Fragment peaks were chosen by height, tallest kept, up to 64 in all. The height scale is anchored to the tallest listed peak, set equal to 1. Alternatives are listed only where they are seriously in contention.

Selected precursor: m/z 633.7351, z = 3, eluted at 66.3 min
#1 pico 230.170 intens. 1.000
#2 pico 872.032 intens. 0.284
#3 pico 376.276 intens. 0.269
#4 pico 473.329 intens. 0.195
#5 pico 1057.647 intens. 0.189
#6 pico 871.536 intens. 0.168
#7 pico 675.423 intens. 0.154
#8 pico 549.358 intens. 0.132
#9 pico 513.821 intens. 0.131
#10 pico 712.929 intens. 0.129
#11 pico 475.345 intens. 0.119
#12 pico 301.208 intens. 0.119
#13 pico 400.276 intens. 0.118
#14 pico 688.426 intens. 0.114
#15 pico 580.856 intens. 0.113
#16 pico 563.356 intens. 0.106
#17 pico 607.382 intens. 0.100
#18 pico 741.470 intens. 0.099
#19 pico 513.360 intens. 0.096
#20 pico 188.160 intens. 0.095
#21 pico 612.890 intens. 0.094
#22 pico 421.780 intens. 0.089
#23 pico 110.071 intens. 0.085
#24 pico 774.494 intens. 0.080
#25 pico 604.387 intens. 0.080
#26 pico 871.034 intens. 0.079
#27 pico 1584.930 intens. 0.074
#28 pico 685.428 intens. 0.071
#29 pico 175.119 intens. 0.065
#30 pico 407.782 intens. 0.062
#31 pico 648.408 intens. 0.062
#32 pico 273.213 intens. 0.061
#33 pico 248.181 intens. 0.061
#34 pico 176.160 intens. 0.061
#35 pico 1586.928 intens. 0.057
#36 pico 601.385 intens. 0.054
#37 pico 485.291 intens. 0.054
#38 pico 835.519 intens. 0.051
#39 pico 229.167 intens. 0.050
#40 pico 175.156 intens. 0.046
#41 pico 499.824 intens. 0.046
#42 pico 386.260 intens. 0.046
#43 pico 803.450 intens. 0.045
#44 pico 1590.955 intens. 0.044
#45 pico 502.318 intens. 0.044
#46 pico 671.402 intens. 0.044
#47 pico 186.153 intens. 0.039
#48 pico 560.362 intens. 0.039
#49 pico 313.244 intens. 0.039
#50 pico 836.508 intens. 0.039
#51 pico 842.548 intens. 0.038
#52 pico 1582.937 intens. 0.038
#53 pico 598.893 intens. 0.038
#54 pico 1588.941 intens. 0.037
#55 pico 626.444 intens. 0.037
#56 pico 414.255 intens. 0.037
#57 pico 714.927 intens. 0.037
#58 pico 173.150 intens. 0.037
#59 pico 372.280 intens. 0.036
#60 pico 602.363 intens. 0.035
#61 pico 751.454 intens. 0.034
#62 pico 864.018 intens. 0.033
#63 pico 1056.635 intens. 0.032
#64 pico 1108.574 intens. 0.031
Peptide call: (tmt)-PSAK(tmt)PSVVAEVK(tmt), near certain
PTMs: a TMT 6/10/11-plex tag on the N-terminus, a TMT 6/10/11-plex tag on K4 and a TMT 6/10/11-plex tag on K12; Precursor mass error: +1.3 ppm; Intensity explained: 45%; Backbone bonds with an ion: 9 of 11; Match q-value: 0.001; Source protein: ATP-dependent DNA helicase Q5 (RECQL5, O94762); Residues: 873-884
Fragment annotation: intact tag at 230.170; y1 at 376.276; a2 at 386.260; b2 at 414.255; b4++ at 421.780; y2 at 475.345; b3 at 485.291; b6++ at 513.821; b7++ at 563.356; y3 at 604.387; b8++ at 612.890; b9++ at 648.408; y4 at 675.423; b10++ at 712.929; y5 at 774.494; b4 at 842.548; y8 at 1057.647

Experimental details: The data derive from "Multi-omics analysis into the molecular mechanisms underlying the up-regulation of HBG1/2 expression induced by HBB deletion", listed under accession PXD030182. The origin of the sample is Homo sapiens. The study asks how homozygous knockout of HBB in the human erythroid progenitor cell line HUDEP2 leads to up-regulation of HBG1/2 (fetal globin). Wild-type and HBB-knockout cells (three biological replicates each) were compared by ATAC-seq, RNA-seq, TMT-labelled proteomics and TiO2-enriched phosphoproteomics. Conditions of this sample: strain: HUDEP2; material: cells; mixed conditions: wild type and HBB knockout. Digestion: trypsin. Precursors were fragmented using HCD; instrument: LTQ Orbitrap.